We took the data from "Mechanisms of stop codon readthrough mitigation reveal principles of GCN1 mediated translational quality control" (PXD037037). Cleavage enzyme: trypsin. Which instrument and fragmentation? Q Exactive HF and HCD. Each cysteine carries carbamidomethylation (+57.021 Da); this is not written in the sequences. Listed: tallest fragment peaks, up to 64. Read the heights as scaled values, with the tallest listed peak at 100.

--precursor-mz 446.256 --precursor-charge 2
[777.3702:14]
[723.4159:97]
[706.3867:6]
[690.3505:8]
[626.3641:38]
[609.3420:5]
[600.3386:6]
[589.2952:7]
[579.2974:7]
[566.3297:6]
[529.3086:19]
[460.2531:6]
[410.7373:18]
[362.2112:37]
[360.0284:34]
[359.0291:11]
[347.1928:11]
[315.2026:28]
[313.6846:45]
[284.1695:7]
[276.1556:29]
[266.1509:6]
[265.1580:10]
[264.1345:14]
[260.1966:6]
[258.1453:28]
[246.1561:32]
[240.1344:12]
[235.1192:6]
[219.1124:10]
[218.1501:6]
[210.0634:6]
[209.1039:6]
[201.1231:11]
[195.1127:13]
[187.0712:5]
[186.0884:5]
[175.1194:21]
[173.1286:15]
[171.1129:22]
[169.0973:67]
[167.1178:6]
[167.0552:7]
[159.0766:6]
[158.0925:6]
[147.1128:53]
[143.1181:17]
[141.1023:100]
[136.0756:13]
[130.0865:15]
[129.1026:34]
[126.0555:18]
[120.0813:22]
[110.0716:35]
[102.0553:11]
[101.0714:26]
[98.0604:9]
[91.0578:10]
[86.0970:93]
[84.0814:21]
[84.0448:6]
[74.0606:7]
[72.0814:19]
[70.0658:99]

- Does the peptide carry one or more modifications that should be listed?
  No, none.

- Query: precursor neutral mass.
  The expression (m/z − 1.00728) × 2 evaluates to 890.497 Da.

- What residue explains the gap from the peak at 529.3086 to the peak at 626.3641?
  It works out to 97.0555, which fits proline (P) (residue mass 97.0528).

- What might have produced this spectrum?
  APPPPSVAR
Est. probability: 0.99

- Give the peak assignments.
  70.0658 imm P | 72.0814 imm V | 141.1023 a2 | 143.1181 int VA-CO | 158.0925 y1-NH3 | 167.1178 int PP-CO | 169.0973 b2 | 171.1129 int VA | 175.1194 y1 | 195.1127 int PP | 240.1344 int SVA-H2O | 246.1561 y2 | 258.1453 int SVA | 265.1580 y5++ | 266.1509 b3 | 313.6846 y6++ | 362.2112 y7++ | 410.7373 y8++ | 460.2531 b5 | 529.3086 y5 | 609.3420 y6-NH3 | 626.3641 y6 | 706.3867 y7-NH3 | 723.4159 y7

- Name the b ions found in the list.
  b2, b3 and b5.